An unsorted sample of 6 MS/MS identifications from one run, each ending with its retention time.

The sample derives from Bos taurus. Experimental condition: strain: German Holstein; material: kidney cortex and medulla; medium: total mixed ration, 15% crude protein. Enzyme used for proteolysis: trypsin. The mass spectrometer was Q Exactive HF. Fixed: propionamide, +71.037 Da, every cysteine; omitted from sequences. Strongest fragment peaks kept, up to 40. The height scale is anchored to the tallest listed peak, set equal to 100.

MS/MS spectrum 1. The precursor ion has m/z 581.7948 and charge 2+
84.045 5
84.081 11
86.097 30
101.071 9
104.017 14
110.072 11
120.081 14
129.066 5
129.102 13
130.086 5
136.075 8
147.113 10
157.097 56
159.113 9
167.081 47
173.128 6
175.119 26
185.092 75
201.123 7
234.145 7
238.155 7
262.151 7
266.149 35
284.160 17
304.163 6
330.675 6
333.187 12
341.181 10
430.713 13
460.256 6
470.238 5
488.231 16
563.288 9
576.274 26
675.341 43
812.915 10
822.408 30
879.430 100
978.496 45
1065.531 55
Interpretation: PSVGFVNEASR (very strong)
Labelled peaks: y1 +R 175.119; y2 +S 262.151; y3 +A 333.187; y5 +NE 576.274; y6 +V 675.341; y7 +F 822.408; y8 +G 879.430; y9 +V 978.496; y10 +S 1065.531; b2 +PS 185.092; b3 +V 284.160; b4 +G 341.181; b2-H2O 167.081; b3-H2O 266.149; b5-H2O 470.238; a2 157.097; int. VGF 304.163; immonium E-H2O 84.045; immonium F 120.081
Eluted at 42.1 min

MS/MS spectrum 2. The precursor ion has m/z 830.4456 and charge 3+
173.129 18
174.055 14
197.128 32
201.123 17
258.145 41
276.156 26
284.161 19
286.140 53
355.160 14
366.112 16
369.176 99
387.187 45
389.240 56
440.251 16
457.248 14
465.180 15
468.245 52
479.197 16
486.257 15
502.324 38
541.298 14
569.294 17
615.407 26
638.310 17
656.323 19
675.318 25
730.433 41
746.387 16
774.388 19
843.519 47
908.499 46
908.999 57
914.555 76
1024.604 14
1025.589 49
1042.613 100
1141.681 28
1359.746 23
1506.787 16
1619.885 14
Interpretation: DGLTVTSPVLM[Oxidation]W[Dioxidation]VQALDIILEK (strong)
Labelled peaks: y2 +EK 276.156; y3 +L 389.240; y4 +I 502.324; y5 +I 615.407; y6 +D 730.433; y7 +L 843.519; y8 +A 914.555; y9 +Q 1042.613; y10 +V 1141.681; y11 +W[Dioxidation] 1359.746; y12 +M[Oxidation] 1506.787; y15(2+) +PVL 908.499; b3 +DGL 286.140; b4 +T 387.187; b5 +V 486.257; y9-H2O 1024.604; y9-NH3 1025.589; b4-H2O 369.176; b5-H2O 468.245; b6-H2O 569.294; b7-H2O 656.323; a3 258.145; int. TV-CO 173.129; int. PV 197.128; int. TV 201.123; int. SPV 284.161; int. M[Oxidation]W[Dioxidation] 366.112; int. PVLM[Oxidation] 457.248; int. M[Oxidation]W[Dioxidation]V 465.180; int. LM[Oxidation]W[Dioxidation] 479.197; int. PVLM[Oxidation]W[Dioxidation] 675.318; int. PVLM[Oxidation]W[Dioxidation]V 774.388; y15(2+) iso1 908.999
Eluted at 91.5 min

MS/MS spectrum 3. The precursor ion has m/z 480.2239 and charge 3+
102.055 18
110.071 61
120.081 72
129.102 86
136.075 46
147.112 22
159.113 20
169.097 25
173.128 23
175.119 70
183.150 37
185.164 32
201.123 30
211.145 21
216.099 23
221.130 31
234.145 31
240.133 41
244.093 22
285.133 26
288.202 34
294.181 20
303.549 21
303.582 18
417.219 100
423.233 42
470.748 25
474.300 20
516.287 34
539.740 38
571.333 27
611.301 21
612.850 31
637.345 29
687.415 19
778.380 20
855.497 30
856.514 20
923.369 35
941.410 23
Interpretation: VNFHM[Dioxidation]FDVGGQR (strong)
Labelled peaks: y1 +R 175.119; y4 +GGQ 417.219; y5 +V 516.287; y7 +FD 778.380; y8 +M[Dioxidation] 941.410; y9(2+) +H 539.740; b7 923.369; immonium H 110.071; immonium F 120.081
Eluted at 55.5 min

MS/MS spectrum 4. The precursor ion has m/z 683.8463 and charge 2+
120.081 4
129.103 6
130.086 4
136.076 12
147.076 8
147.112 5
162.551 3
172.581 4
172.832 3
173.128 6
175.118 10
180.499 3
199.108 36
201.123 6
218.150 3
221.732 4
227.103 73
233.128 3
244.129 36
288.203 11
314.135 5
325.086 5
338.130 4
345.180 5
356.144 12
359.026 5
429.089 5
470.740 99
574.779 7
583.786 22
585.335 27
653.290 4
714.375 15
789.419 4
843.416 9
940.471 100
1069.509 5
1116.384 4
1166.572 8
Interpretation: LSPEPEEPAELR (very strong)
Labelled peaks: y1 +R 175.118; y2 +L 288.203; y5 +PAE 585.335; y6 +E 714.375; y7 +E 843.416; y8 +P 940.471; y8(2+) 470.740; y9 +E 1069.509; y10 +P 1166.572; y10(2+) 583.786; b2 +LS 201.123; y10-H2O(2+) 574.779; a2 173.128; int. PE-CO 199.108; int. PE 227.103; int. SPE 314.135; int. EPE 356.144
Eluted at 44.4 min

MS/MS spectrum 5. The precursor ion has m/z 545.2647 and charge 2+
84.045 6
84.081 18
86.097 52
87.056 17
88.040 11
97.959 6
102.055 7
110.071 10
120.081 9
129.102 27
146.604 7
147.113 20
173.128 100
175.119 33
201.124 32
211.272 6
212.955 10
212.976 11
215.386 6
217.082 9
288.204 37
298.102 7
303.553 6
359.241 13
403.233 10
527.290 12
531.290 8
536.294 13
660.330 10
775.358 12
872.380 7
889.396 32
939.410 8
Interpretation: SLNDEQDIR (very strong)
Labelled peaks: y1 +R 175.119; y2 +I 288.204; y3 +D 403.233; y4 +Q 531.290; y5 +E 660.330; y6 +D 775.358; y7 +N 889.396; b2 +SL 201.124; y7-NH3 872.380; a2 173.128; immonium E-H2O 84.045; immonium L/I 86.097; immonium N 87.056; immonium D 88.040; immonium E 102.055
Eluted at 26.4 min

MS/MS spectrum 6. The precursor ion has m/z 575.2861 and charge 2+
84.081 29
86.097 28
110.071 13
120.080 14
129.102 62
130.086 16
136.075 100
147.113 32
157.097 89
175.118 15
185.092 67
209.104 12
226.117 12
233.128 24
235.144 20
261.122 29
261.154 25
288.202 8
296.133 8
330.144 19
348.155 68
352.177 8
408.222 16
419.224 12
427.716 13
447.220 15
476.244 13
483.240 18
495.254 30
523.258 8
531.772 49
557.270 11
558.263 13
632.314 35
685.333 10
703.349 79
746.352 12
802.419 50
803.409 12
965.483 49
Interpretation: SPYVAHSFNK (very strong)
Labelled peaks: y1 +K 147.113; y2 +N 261.154; y3 +F 408.222; y4 +S 495.254; y5 +H 632.314; y6 +A 703.349; y6(2+) 352.177; y7 +V 802.419; y8 +Y 965.483; y8(2+) 483.240; y9(2+) +P 531.772; b2 +SP 185.092; b3 +Y 348.155; b4 +V 447.220; y1-H2O 129.102; y1-NH3 130.086; y6-H2O 685.333; y9-NH3(2+) 523.258; b3-H2O 330.144; a2 157.097; a4 419.224; int. AH 209.104; int. PY-CO 233.128; int. PY 261.122; int. AHS 296.133; immonium K-NH3 84.081; immonium H 110.071; immonium F 120.080; immonium Y 136.075
Eluted at 40.3 min